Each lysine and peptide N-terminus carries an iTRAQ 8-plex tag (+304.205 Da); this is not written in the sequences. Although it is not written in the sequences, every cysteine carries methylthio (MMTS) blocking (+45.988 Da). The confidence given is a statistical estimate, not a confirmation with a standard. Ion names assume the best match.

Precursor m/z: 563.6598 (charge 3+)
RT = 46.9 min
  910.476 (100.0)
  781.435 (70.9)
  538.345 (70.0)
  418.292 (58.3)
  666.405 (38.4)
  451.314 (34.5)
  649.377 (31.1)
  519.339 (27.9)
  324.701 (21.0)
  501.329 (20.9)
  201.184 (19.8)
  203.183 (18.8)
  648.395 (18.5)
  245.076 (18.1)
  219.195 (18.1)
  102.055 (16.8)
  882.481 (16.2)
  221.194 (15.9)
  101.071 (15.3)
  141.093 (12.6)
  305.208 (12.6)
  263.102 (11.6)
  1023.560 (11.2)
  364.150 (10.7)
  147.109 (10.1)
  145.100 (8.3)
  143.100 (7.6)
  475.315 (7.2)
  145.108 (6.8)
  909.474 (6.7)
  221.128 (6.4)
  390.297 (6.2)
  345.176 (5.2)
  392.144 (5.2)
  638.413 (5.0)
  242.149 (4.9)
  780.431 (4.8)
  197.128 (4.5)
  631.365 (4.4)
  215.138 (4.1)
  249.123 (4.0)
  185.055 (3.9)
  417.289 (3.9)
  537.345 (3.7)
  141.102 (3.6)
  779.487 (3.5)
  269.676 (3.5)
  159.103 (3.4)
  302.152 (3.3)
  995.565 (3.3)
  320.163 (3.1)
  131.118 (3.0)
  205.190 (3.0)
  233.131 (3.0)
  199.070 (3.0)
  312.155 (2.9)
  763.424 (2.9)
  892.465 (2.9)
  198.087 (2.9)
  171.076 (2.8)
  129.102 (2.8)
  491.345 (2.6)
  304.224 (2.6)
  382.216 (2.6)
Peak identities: 451.314 y1 +K, 538.345 y2 +S, 269.676 y2²⁺, 779.487 y4 +IQ, 418.292 b1 +L, 519.339 b2 +T, 666.405 b3 +F, 781.435 b4 +D, 910.476 b5 +E, 1023.560 b6 +I, 649.377 y3-NH3, 324.701 y3-H2O²⁺, 501.329 b2-H2O, 648.395 b3-H2O, 763.424 b4-H2O, 892.465 b5-H2O, 390.297 a1, 491.345 a2, 638.413 a3, 882.481 a5, 995.565 a6, 221.128 int(TF-CO), 242.149 int(IQ), 245.076 int(DE), 249.123 int(TF), 263.102 int(FD), 364.150 int(TFD), 392.144 int(FDE), 101.071 imm(Q), 102.055 imm(E), 305.208 intact tag
Rank 1: LTFDEIQSK
Confidence in the match: 99%
Also possible: none found
Calculated monoisotopic mass: 1687.9606 Da | Order taken from the database: none

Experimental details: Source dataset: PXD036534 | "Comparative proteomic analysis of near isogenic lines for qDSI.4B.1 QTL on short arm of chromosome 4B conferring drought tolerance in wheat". The origin of the sample is Triticum aestivum. Sample conditions: strain: near-isogenic line pair qDSI.4B.1-8; material: flag leaf; time: 7 days after anthesis; fraction: 8. Proteins were proteolysed with trypsin. Spectrometer: Q Exactive HF.